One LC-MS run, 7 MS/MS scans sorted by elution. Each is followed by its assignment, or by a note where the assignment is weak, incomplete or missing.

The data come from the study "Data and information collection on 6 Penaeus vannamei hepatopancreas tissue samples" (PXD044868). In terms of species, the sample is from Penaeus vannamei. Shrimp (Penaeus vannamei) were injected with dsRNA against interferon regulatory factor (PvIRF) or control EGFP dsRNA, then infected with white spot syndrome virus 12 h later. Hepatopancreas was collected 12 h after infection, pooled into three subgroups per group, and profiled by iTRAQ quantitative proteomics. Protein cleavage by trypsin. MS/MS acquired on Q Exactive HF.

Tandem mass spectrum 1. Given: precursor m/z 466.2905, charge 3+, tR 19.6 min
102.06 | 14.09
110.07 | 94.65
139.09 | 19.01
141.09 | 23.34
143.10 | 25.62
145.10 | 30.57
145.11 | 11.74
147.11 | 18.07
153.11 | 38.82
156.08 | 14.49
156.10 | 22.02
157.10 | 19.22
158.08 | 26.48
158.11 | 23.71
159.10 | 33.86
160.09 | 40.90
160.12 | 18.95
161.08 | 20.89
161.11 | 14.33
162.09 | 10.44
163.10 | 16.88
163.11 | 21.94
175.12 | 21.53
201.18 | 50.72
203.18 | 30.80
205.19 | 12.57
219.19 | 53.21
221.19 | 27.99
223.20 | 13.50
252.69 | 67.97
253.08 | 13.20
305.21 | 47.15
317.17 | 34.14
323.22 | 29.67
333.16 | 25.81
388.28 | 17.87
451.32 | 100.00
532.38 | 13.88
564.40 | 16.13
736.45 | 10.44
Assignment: K[iTRAQ8plex]VEGDLK[iTRAQ8plex]
Certainty: 75%
Peaks accounted for:
102.06 | 14.09 imm(E)
110.07 | 94.65 none
139.09 | 19.01 none
141.09 | 23.34 none
143.10 | 25.62 none
145.10 | 30.57 none
145.11 | 11.74 none
147.11 | 18.07 none
153.11 | 38.82 none
156.08 | 14.49 none
156.10 | 22.02 none
157.10 | 19.22 none
158.08 | 26.48 none
158.11 | 23.71 none
159.10 | 33.86 none
160.09 | 40.90 none
160.12 | 18.95 none
161.08 | 20.89 none
161.11 | 14.33 none
162.09 | 10.44 none
163.10 | 16.88 none
163.11 | 21.94 none
175.12 | 21.53 none
201.18 | 50.72 none
203.18 | 30.80 none
205.19 | 12.57 none
219.19 | 53.21 none
221.19 | 27.99 none
223.20 | 13.50 none
252.69 | 67.97 none
253.08 | 13.20 none
305.21 | 47.15 none
317.17 | 34.14 none
323.22 | 29.67 none
333.16 | 25.81 none
388.28 | 17.87 none
451.32 | 100.00 y1
532.38 | 13.88 b2
564.40 | 16.13 y2
736.45 | 10.44 y4

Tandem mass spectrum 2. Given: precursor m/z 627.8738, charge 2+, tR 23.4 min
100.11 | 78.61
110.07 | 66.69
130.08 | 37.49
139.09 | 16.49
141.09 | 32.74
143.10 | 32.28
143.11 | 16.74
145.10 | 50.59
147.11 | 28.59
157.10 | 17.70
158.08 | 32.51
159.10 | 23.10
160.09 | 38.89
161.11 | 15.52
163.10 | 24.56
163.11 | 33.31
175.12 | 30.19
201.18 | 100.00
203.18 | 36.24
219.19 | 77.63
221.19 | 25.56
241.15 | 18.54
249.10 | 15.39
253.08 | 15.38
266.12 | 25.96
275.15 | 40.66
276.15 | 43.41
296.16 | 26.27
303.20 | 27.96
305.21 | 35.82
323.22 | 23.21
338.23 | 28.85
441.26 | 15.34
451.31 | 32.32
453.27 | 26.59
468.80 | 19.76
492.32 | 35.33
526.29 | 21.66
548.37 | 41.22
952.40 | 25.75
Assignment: HQTVQLPK[iTRAQ8plex]
Certainty: 45%
Peaks accounted for:
100.11 | 78.61 none
110.07 | 66.69 imm(H)
130.08 | 37.49 none
139.09 | 16.49 none
141.09 | 32.74 none
143.10 | 32.28 none
143.11 | 16.74 none
145.10 | 50.59 none
147.11 | 28.59 none
157.10 | 17.70 none
158.08 | 32.51 none
159.10 | 23.10 none
160.09 | 38.89 none
161.11 | 15.52 none
163.10 | 24.56 none
163.11 | 33.31 none
175.12 | 30.19 none
201.18 | 100.00 none
203.18 | 36.24 none
219.19 | 77.63 none
221.19 | 25.56 none
241.15 | 18.54 none
249.10 | 15.39 b2-NH3
253.08 | 15.38 none
266.12 | 25.96 b2
275.15 | 40.66 none
276.15 | 43.41 none
296.16 | 26.27 none
303.20 | 27.96 none
305.21 | 35.82 none
323.22 | 23.21 none
338.23 | 28.85 none
441.26 | 15.34 none
451.31 | 32.32 y1
453.27 | 26.59 none
468.80 | 19.76 none
492.32 | 35.33 none
526.29 | 21.66 none
548.37 | 41.22 y2
952.40 | 25.75 none

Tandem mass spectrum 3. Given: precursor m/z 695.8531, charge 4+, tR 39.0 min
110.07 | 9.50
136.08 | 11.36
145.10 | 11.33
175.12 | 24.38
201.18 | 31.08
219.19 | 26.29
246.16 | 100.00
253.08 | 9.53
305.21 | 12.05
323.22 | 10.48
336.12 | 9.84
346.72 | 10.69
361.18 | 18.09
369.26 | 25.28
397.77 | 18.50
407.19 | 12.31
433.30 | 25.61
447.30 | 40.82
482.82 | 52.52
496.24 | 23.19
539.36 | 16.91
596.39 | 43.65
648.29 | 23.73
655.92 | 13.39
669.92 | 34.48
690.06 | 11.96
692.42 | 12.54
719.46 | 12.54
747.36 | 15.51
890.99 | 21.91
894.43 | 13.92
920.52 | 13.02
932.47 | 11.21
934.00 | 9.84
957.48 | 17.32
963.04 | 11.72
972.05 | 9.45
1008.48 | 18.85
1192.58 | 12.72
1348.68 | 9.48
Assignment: [iTRAQ8plex]-N[Deamidated]GGGQVNPVFEDPPPDYPGSK[iTRAQ8plex]
Certainty: 35%
Other candidates: [iTRAQ8plex]-NGGGQVN[Deamidated]PVFEDPPPDYPGSK[iTRAQ8plex] (confidence 5%)
The peaks do not settle the modification site.
Peaks accounted for (top candidate):
110.07 | 9.50 none
136.08 | 11.36 imm(Y)
145.10 | 11.33 none
175.12 | 24.38 none
201.18 | 31.08 none
219.19 | 26.29 none
246.16 | 100.00 none
253.08 | 9.53 none
305.21 | 12.05 none
323.22 | 10.48 none
336.12 | 9.84 none
346.72 | 10.69 y4++
361.18 | 18.09 none
369.26 | 25.28 none
397.77 | 18.50 none
407.19 | 12.31 none
433.30 | 25.61 y1-H2O
447.30 | 40.82 none
482.82 | 52.52 none
496.24 | 23.19 none
539.36 | 16.91 none
596.39 | 43.65 none
648.29 | 23.73 none
655.92 | 13.39 none
669.92 | 34.48 none
690.06 | 11.96 none
692.42 | 12.54 y4
719.46 | 12.54 none
747.36 | 15.51 none
890.99 | 21.91 none
894.43 | 13.92 none
920.52 | 13.02 none
932.47 | 11.21 b7
934.00 | 9.84 none
957.48 | 17.32 none
963.04 | 11.72 none
972.05 | 9.45 none
1008.48 | 18.85 none
1192.58 | 12.72 none
1348.68 | 9.48 none

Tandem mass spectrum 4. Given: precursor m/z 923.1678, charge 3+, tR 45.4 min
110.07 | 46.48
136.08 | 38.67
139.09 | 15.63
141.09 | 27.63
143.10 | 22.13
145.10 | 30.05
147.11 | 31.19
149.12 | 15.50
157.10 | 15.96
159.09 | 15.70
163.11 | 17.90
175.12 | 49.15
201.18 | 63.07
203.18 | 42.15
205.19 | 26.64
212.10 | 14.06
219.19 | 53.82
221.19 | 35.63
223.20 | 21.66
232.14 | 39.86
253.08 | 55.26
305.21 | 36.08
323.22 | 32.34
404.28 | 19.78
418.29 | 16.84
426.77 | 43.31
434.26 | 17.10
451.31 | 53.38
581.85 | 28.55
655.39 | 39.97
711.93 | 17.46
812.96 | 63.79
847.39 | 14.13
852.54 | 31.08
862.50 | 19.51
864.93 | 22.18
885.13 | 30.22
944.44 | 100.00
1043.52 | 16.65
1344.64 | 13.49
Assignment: [iTRAQ8plex]-K[iTRAQ8plex]N[Deamidated]GPGVFISDVVPGGVAESDGR isolated at M+1
Certainty: 85%
Mods: an iTRAQ 8-plex tag on the N-terminus, an iTRAQ 8-plex tag on K1 and deamidation on N2
Peaks accounted for:
110.07 | 46.48 none
136.08 | 38.67 none
139.09 | 15.63 none
141.09 | 27.63 none
143.10 | 22.13 none
145.10 | 30.05 none
147.11 | 31.19 none
149.12 | 15.50 none
157.10 | 15.96 none
159.09 | 15.70 none
163.11 | 17.90 none
175.12 | 49.15 y1
201.18 | 63.07 none
203.18 | 42.15 none
205.19 | 26.64 none
212.10 | 14.06 int(GPG)
219.19 | 53.82 none
221.19 | 35.63 none
223.20 | 21.66 none
232.14 | 39.86 y2
253.08 | 55.26 none
305.21 | 36.08 none
323.22 | 32.34 none
404.28 | 19.78 none
418.29 | 16.84 none
426.77 | 43.31 b2++
434.26 | 17.10 none
451.31 | 53.38 none
581.85 | 28.55 b6++
655.39 | 39.97 b7++
711.93 | 17.46 b8++
812.96 | 63.79 b10++
847.39 | 14.13 y9
852.54 | 31.08 b2
862.50 | 19.51 b11++
864.93 | 22.18 none
885.13 | 30.22 none
944.44 | 100.00 y10
1043.52 | 16.65 y11
1344.64 | 13.49 y14

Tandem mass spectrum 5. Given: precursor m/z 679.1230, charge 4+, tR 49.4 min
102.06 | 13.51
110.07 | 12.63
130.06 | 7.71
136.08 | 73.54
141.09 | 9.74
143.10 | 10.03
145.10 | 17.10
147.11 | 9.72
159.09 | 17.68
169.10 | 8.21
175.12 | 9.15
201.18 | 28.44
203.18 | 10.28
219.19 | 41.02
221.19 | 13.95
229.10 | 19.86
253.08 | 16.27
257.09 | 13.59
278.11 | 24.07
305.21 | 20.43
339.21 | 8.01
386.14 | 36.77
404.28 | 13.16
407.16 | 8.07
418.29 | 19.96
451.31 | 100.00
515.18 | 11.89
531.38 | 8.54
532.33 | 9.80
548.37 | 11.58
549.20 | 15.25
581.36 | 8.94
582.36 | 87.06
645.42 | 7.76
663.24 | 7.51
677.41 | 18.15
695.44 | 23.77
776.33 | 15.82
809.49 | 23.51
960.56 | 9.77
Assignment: [iTRAQ8plex]-VQITVDFIQPAQNNYPEK[iTRAQ8plex] isolated at M+1
Certainty: 20%
Other candidates: [iTRAQ8plex]-VQITVDFIQPAQN[Deamidated]NYPEK[iTRAQ8plex] (confidence 20%); [iTRAQ8plex]-VQITVDFIQPAQNN[Deamidated]YPEK[iTRAQ8plex] (confidence 15%)
The 1 Da shift has two readings: isotope or deamidation.
Peaks accounted for (top candidate):
102.06 | 13.51 imm(E)
110.07 | 12.63 none
130.06 | 7.71 none
136.08 | 73.54 imm(Y)
141.09 | 9.74 none
143.10 | 10.03 none
145.10 | 17.10 none
147.11 | 9.72 none
159.09 | 17.68 none
169.10 | 8.21 none
175.12 | 9.15 none
201.18 | 28.44 none
203.18 | 10.28 none
219.19 | 41.02 none
221.19 | 13.95 none
229.10 | 19.86 none
253.08 | 16.27 none
257.09 | 13.59 none
278.11 | 24.07 none
305.21 | 20.43 cleaved tag
339.21 | 8.01 y3++
386.14 | 36.77 none
404.28 | 13.16 b1
407.16 | 8.07 none
418.29 | 19.96 none
451.31 | 100.00 y1
515.18 | 11.89 none
531.38 | 8.54 none
532.33 | 9.80 b2
548.37 | 11.58 none
549.20 | 15.25 none
581.36 | 8.94 none
582.36 | 87.06 none
645.42 | 7.76 b3
663.24 | 7.51 none
677.41 | 18.15 y3
695.44 | 23.77 none
776.33 | 15.82 none
809.49 | 23.51 none
960.56 | 9.77 b6

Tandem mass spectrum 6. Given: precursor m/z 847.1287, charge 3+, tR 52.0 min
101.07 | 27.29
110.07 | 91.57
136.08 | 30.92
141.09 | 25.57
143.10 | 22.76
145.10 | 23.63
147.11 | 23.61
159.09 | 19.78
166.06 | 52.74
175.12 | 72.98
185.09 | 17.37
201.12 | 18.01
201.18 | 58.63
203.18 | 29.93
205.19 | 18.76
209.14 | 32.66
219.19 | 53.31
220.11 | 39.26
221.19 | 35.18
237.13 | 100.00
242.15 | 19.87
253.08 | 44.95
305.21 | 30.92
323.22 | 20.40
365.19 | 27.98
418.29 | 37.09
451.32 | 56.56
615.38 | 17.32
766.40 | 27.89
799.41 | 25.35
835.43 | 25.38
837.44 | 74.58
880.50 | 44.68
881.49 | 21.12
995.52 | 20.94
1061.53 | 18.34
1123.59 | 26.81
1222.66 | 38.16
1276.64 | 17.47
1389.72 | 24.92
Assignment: VHQELLDIQQIVQDHQVLIDR
Certainty: 90%
Mods: none; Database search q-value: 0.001
Peaks accounted for:
101.07 | 27.29 imm(Q)
110.07 | 91.57 imm(H)
136.08 | 30.92 none
141.09 | 25.57 none
143.10 | 22.76 none
145.10 | 23.63 none
147.11 | 23.61 none
159.09 | 19.78 none
166.06 | 52.74 none
175.12 | 72.98 y1
185.09 | 17.37 none
201.12 | 18.01 none
201.18 | 58.63 none
203.18 | 29.93 none
205.19 | 18.76 none
209.14 | 32.66 a2
219.19 | 53.31 none
220.11 | 39.26 none
221.19 | 35.18 none
237.13 | 100.00 b2
242.15 | 19.87 none
253.08 | 44.95 none
305.21 | 30.92 none
323.22 | 20.40 none
365.19 | 27.98 b3
418.29 | 37.09 none
451.32 | 56.56 none
615.38 | 17.32 y5
766.40 | 27.89 none
799.41 | 25.35 none
835.43 | 25.38 b7
837.44 | 74.58 none
880.50 | 44.68 y7
881.49 | 21.12 none
995.52 | 20.94 y8
1061.53 | 18.34 none
1123.59 | 26.81 y9
1222.66 | 38.16 y10
1276.64 | 17.47 none
1389.72 | 24.92 none

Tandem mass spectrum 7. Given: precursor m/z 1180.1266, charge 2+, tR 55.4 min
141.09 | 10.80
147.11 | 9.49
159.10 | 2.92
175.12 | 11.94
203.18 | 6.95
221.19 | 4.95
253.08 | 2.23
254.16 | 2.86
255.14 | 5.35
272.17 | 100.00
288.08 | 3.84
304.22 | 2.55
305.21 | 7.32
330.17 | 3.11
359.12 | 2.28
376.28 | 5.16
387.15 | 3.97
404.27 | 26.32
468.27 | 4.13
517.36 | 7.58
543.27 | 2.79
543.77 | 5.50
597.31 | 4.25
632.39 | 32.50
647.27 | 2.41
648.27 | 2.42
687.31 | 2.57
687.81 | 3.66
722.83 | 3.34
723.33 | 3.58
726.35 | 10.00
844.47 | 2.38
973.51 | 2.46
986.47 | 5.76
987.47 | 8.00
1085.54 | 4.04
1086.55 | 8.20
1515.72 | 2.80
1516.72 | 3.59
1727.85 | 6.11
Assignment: [iTRAQ8plex]-VLDPDELLSFTQNVPDPR
Certainty: 90%
Mods: an iTRAQ 8-plex tag on the N-terminus; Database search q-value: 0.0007; Peptide ends: one end was not made by the enzyme
Peaks accounted for:
141.09 | 10.80 none
147.11 | 9.49 none
159.10 | 2.92 none
175.12 | 11.94 y1
203.18 | 6.95 none
221.19 | 4.95 none
253.08 | 2.23 none
254.16 | 2.86 y2-H2O
255.14 | 5.35 y2-NH3
272.17 | 100.00 y2
288.08 | 3.84 none
304.22 | 2.55 none
305.21 | 7.32 none
330.17 | 3.11 none
359.12 | 2.28 none
376.28 | 5.16 a1
387.15 | 3.97 none
404.27 | 26.32 b1
468.27 | 4.13 none
517.36 | 7.58 b2
543.27 | 2.79 none
543.77 | 5.50 none
597.31 | 4.25 none
632.39 | 32.50 b3
647.27 | 2.41 none
648.27 | 2.42 none
687.31 | 2.57 none
687.81 | 3.66 none
722.83 | 3.34 none
723.33 | 3.58 none
726.35 | 10.00 none
844.47 | 2.38 b5
973.51 | 2.46 b6
986.47 | 5.76 none
987.47 | 8.00 none
1085.54 | 4.04 none
1086.55 | 8.20 none
1515.72 | 2.80 none
1516.72 | 3.59 none
1727.85 | 6.11 y15